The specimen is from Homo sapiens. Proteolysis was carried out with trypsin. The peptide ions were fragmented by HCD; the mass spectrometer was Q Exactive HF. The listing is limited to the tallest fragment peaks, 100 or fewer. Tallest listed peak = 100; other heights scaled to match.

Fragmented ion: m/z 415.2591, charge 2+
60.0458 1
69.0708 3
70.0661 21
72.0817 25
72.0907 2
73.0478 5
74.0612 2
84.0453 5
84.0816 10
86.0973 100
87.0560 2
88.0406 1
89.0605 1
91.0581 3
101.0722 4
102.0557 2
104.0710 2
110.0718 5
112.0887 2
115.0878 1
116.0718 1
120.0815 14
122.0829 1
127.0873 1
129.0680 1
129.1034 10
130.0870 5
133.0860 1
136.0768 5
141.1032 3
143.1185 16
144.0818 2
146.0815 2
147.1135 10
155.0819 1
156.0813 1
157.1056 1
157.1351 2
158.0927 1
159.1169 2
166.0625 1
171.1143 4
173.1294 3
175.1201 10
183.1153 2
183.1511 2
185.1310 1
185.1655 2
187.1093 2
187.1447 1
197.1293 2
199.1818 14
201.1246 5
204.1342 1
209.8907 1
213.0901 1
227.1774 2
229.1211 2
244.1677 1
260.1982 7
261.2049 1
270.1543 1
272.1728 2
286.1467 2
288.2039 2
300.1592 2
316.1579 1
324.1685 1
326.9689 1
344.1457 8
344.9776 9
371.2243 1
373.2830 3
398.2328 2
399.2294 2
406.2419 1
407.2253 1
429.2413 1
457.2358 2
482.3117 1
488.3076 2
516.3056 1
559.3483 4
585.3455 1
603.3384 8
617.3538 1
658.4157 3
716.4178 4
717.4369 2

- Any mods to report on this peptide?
  None to report.

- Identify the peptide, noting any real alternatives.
  1. IIDDLLK, probability 98%

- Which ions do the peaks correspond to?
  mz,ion
84.0816,immonium K-NH3
86.0973,immonium L/I
88.0406,immonium D
129.1034,y1-H2O
130.0870,y1-NH3
147.1135,y1
199.1818,a2
227.1774,b2
260.1982,y2
344.1457,IDD internal
373.2830,y3
457.2358,b4
488.3076,y4
603.3384,y5
716.4178,y6

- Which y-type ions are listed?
  y1, y2, y3, y4, y5 and y6.

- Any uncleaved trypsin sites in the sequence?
  None present.

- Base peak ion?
  At m/z 86.0973 the ion is immonium L/I, which denotes the immonium ion of leucine or isoleucine.

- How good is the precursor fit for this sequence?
  Expected m/z 415.2551; deviation +9.6 ppm.